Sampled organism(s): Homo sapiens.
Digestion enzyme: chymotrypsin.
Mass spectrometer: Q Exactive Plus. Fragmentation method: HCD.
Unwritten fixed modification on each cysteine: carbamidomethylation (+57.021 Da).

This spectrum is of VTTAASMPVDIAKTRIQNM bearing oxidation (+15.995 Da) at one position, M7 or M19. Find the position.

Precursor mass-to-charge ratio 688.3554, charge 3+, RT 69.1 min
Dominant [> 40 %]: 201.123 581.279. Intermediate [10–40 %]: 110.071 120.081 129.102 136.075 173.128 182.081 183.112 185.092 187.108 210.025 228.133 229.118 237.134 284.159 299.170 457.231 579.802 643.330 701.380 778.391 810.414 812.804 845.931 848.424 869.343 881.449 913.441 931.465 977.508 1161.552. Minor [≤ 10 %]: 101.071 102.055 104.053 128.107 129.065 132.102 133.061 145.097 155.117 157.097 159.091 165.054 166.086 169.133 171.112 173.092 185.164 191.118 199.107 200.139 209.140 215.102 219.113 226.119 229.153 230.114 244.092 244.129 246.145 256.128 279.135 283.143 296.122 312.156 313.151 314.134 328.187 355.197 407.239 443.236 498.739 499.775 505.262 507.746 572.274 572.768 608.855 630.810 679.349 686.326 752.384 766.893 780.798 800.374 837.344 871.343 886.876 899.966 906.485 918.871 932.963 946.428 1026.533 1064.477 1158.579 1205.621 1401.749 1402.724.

Localized to M19: VTTAASMPVDIAKTRIQNM[Oxidation]. The observation of y12 2+ at 701.380, y6 at 778.391 and y8 at 977.508 is consistent with M19 and inconsistent with M7.

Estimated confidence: 99%
Explained peaks: y6 778.391; y7 906.485; y8 977.508; y10 1205.621; y12 1401.749; y12 2+ 701.380; y13 2+ 766.893; y14 2+ 810.414; y15 2+ 845.931; y16 2+ 881.449; b2 201.123; y1-CH4SO 102.055; b2-H2O 183.112; b3-H2O 284.159; b4-H2O 355.197; a2 173.128; int. TAA-H2O 226.119; int. AAS 230.114; int. TAA 244.129; int. PVD 312.156; int. VDI 328.187; imm(Q) 101.071; imm(M) 104.053